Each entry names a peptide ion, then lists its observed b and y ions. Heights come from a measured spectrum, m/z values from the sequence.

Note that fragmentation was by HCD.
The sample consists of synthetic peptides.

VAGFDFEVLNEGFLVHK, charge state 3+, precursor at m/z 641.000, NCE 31
147.113	17	y(1)
171.113	100	b(2)
228.134	39	b(3)
284.172	70	y(2)
350.711	5	y(6)++
375.203	4	b(4)
383.240	25	y(3)
415.232	2	y(7)++
472.253	11	y(8)++
490.230	7	b(5)
496.324	23	y(4)
528.795	12	y(9)++
578.330	10	y(10)++
637.298	5	b(6)
642.851	14	y(11)++
643.393	16	y(5)
700.414	58	y(6)
716.385	22	y(12)++
766.341	33	b(7)
773.899	30	y(13)++
829.457	33	y(7)
847.433	16	y(14)++
865.409	17	b(8)
875.944	67	y(15)++
911.462	44	y(16)++
943.500	97	y(8)
978.493	3	b(9)
1056.584	77	y(9)
1155.652	37	y(10)
1284.695	20	y(11)
1431.763	5	y(12)
1546.790	3	y(13)

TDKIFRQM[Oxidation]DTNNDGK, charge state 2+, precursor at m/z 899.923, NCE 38
147.113	27	y(1)
204.134	100	y(2)
319.161	52	y(3)
345.177	19	b(3)
433.204	30	y(4)
458.261	30	b(4)
547.247	17	y(5)
605.329	18	b(5)
648.295	22	y(6)
761.430	18	b(6)

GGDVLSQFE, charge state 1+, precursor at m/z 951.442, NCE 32
148.060	25	y(1)
230.077	62	b(3)
295.129	94	y(2)
329.146	100	b(4)
442.230	49	b(5)
510.219	15	y(4)
529.262	22	b(6)
657.320	9	b(7)
804.389	16	b(8)

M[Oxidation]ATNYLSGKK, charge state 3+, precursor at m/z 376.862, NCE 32
147.113	15	y(1)
166.618	1	y(3)++
210.134	8	y(4)++
219.080	19	b(2)
266.676	2	y(5)++
275.208	10	y(2)
320.127	4	b(3)
332.229	15	y(3)
348.208	1	y(6)++
405.229	2	y(7)++
419.261	100	y(4)
434.170	13	b(4)
532.345	16	y(5)
597.234	14	b(5)
695.409	5	y(6)
809.452	3	y(7)
910.499	1	y(8)

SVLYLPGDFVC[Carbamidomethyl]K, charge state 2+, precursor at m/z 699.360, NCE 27
147.113	1	y(1)
187.108	17	b(2)
300.192	27	b(3)
307.143	5	y(2)
406.212	2	y(3)
411.694	6	y(7)++
463.255	16	b(4)
468.236	5	y(8)++
553.280	3	y(4)
576.339	5	b(5)
606.310	1	y(10)++
668.307	1	y(5)
725.329	3	y(6)
822.381	100	y(7)
935.466	24	y(8)
1098.529	19	y(9)
1211.613	9	y(10)

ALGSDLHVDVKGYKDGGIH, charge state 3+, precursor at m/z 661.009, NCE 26
156.077	50	y(1)
185.128	22	b(2)
242.150	5	b(3)
269.161	2	y(2)
383.204	14	y(4)
423.709	8	y(8)++
444.209	4	b(5)
487.756	5	y(9)++
498.231	15	y(5)
537.291	28	y(10)++
557.293	2	b(6)
568.309	1	b(11)++
594.804	5	y(11)++
626.326	7	y(6)
644.338	11	y(12)++
678.351	2	b(13)++
694.352	5	b(7)
712.868	26	y(13)++
742.399	3	b(14)++
769.410	11	y(14)++
789.389	3	y(7)
793.420	4	b(8)
799.912	5	b(15)++
826.923	8	y(15)++
828.423	2	b(16)++
846.410	11	y(8)
870.439	9	y(16)++
898.950	100	y(17)++
908.447	12	b(9)
913.476	15	b(18)++
955.492	5	y(18)++
974.505	3	y(9)
1007.516	4	b(10)
1073.574	3	y(10)
1188.601	5	y(11)
1287.669	2	y(12)

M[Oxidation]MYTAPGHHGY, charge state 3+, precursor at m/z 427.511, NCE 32
182.081	42	y(1)
239.103	15	y(2)
279.083	56	b(2)
334.151	86	y(6)++
369.670	7	y(7)++
376.162	87	y(3)
420.193	3	y(8)++
442.146	22	b(3)
513.220	19	y(4)
543.194	14	b(4)
550.226	9	b(10)++
570.242	36	y(5)
614.231	3	b(5)
667.295	100	y(6)
738.332	24	y(7)
839.379	21	y(8)
1002.443	3	y(9)